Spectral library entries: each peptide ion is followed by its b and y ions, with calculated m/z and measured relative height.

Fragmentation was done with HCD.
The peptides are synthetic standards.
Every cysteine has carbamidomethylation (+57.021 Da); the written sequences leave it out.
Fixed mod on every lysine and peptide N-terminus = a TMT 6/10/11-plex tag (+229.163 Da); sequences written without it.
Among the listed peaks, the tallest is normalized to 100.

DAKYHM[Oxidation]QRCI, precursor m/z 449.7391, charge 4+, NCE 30
[
345.197 <4> "b1"
358.543 <13> "b5+++"
362.167 <3> "y5++"
387.250 <13> "b3++"
407.555 <4> "b6+++"
416.234 <1> "b2"
430.697 <2> "y6++"
448.234 <3> "y3"
450.241 <100> "b7+++"
468.781 <47> "b4++"
484.586 <3> "y9+++"
502.275 <2> "b8+++"
537.311 <13> "b5++"
576.292 <6> "y4"
723.328 <4> "y5"
]

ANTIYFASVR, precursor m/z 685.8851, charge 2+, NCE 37
[
175.119 <100> "y1"
274.187 <6> "y2"
301.207 <28> "b1"
361.219 <8> "y3"
415.250 <22> "b2"
432.257 <8> "y4"
516.298 <49> "b3"
579.325 <13> "y5"
629.382 <71> "b4"
742.388 <23> "y6"
792.445 <80> "b5"
855.472 <13> "y7"
939.514 <27> "b6"
956.520 <14> "y8"
1010.551 <17> "b7"
1070.563 <25> "y9"
1097.583 <12> "b8"
]

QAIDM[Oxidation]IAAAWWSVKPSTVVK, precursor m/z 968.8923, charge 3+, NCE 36
[
358.229 <22> "b1"
376.276 <31> "y1"
429.266 <22> "b2"
430.276 <3> "y6++"
475.344 <14> "y2"
542.350 <17> "b3"
574.413 <3> "y3"
608.905 <20> "y7++"
657.377 <36> "b4"
658.439 <7> "y8++"
675.460 <3> "y4"
701.955 <20> "y9++"
762.492 <5> "y5"
794.995 <15> "y10++"
804.412 <10> "b5"
859.545 <100> "y6"
888.035 <15> "y11++"
917.496 <8> "b6"
923.553 <10> "y12++"
959.072 <8> "y13++"
988.534 <7> "b7"
994.590 <12> "y14++"
1023.566 <17> "b14++"
1051.132 <3> "y15++"
1059.571 <8> "b8"
1130.608 <15> "b9"
1216.803 <17> "y7"
1274.224 <2> "y19++"
1315.871 <5> "y8"
1402.903 <14> "y9"
1588.983 <5> "y10"
1775.062 <3> "y11"
]

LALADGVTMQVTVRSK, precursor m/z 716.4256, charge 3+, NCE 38
[
310.208 <4> "y3++"
343.254 <100> "b1"
376.276 <75> "y1"
410.266 <5> "y5++"
414.291 <62> "b2"
463.308 <38> "y2"
523.830 <5> "y7++"
527.375 <37> "b3"
589.350 <12> "y8++"
598.413 <13> "b4"
619.409 <6> "y3"
639.874 <15> "y9++"
689.408 <7> "y10++"
713.440 <52> "b5"
717.919 <98> "y11++"
770.461 <38> "b6"
775.432 <22> "y12++"
810.951 <27> "y13++"
819.525 <12> "y5"
842.984 <7> "b14++"
867.493 <20> "y14++"
869.529 <24> "b7"
903.011 <49> "y15++"
918.593 <10> "y6"
970.577 <16> "b8"
1046.652 <6> "y7"
1177.693 <7> "y8"
1278.740 <22> "y9"
1434.830 <6> "y11"
]